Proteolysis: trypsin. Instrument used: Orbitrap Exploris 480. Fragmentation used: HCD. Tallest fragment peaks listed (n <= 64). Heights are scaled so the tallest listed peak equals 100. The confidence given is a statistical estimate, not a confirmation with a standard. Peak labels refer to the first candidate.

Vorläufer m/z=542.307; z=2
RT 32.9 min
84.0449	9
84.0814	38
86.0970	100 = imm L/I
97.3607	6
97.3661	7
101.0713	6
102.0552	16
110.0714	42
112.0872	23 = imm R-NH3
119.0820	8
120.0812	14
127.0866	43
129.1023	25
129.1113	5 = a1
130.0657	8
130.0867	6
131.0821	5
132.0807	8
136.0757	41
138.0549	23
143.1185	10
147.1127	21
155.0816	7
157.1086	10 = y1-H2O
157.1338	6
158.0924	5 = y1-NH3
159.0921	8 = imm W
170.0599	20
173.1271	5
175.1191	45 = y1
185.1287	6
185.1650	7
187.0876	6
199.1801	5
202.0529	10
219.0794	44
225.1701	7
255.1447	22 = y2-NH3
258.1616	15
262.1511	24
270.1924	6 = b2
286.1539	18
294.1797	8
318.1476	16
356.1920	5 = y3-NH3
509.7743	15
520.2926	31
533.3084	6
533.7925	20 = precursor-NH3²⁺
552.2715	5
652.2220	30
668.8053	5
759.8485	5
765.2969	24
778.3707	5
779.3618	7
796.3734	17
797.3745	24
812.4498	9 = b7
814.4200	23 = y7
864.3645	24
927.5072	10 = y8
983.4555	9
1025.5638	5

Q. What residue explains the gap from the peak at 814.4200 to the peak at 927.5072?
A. With a residue mass of 113.0841, leucine or isoleucine (L/I) matches the gap of 113.0872.

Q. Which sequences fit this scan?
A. RIPTGWTPR (prob. 0.98)